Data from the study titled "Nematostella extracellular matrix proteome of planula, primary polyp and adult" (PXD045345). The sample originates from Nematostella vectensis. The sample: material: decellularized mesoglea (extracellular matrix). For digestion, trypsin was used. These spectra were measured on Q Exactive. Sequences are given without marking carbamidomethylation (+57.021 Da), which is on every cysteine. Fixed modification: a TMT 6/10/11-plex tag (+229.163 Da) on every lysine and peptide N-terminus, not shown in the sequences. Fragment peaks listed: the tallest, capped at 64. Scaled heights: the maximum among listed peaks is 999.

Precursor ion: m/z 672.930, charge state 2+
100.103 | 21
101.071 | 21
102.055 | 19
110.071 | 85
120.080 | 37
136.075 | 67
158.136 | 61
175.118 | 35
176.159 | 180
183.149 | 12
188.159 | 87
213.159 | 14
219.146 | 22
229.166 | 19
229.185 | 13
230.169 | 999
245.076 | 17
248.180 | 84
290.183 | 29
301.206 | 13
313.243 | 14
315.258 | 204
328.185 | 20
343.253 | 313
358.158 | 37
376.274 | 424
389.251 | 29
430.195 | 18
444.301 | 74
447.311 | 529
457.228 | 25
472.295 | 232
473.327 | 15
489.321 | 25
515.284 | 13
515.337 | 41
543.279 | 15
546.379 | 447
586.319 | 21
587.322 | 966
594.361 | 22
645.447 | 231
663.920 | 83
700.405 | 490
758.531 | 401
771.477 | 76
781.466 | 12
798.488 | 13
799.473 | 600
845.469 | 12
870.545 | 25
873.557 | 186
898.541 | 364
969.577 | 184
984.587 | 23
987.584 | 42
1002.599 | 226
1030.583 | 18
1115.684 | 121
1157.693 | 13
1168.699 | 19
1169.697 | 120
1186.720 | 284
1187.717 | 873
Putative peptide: LEDLVVAK
How sure: 99%
Backbone bonds with an ion: 7 of 7 | Source protein: Inosine-5'-monophosphate dehydrogenase (NEMVEDRAFT_v1g177384, A7RG06) | Location: 182-189 | Species: Nematostella vectensis | Observed mass: 1343.845 Da
Matched peaks: 102.06 [Imm-E], 213.16 [int(LV)], 230.17 [whole tag], 245.08 [int(ED)], 315.26 [a1], 328.19 [int(DLV)], 343.25 [b1], 358.16 [int(EDL)], 376.27 [y1], 444.30 [a2], 447.31 [y2], 457.23 [int(EDLV)], 472.30 [b2], 546.38 [y3], 587.32 [b3], 645.45 [y4], 663.92 [parent-H2O++], 700.41 [b4], 758.53 [y5], 771.48 [a5], 781.47 [b5-H2O], 799.47 [b5], 870.55 [a6], 873.56 [y6], 898.54 [b6], 969.58 [b7], 984.59 [y7-H2O], 1002.60 [y7]